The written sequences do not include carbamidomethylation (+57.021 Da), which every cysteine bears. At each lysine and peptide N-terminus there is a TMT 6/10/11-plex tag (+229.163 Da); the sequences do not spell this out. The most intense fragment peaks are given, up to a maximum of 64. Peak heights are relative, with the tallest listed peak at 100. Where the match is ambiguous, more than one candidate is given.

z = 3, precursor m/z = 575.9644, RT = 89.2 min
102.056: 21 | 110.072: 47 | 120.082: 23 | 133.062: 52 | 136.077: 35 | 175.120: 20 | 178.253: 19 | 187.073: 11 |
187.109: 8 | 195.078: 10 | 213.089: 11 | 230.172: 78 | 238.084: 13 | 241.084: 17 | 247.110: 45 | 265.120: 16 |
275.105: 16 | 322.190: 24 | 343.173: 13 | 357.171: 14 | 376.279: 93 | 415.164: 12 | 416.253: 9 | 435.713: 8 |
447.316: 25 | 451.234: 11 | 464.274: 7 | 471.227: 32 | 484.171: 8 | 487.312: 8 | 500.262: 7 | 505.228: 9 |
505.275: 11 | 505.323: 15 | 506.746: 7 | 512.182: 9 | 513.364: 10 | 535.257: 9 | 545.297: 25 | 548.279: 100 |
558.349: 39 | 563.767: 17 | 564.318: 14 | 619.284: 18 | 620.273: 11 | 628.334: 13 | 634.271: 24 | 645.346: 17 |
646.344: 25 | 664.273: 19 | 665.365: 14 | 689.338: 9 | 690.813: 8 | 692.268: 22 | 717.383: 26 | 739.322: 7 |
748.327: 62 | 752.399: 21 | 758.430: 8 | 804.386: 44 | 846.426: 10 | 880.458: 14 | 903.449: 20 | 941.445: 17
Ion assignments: y1 175.120, y2 322.190, y3 451.234, y4 564.318, y5 665.365, y6 752.399, y8 880.458, b1 416.253, b2 545.297, b3 646.344, b4 717.383, b5 846.426, b6 903.449, b3-H2O 628.334, immonium E 102.056, immonium F 120.082, intact tag 230.172
Top hit: WETAEGASTIEFR, 99%
Modifications: only the fixed ones
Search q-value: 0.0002
Protein: Histidine kinase (Dhaf_0099, B8FY63)
Location: 85-97
Species: Desulfitobacterium hafniense
Precursor neutral mass: 1724.871 Da
Residues whose order the peaks leave open: none

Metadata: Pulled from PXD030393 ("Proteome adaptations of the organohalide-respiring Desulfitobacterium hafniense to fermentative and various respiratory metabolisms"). The sample was prepared from Desulfitobacterium hafniense DCB-2. Sample conditions: strain: DCB-2; material: cells; extract: OFF-Gel peptide fraction; fraction: 01. For digestion, trypsin was used. Acquisition details: instrument Orbitrap Fusion Lumos, fragmentation HCD.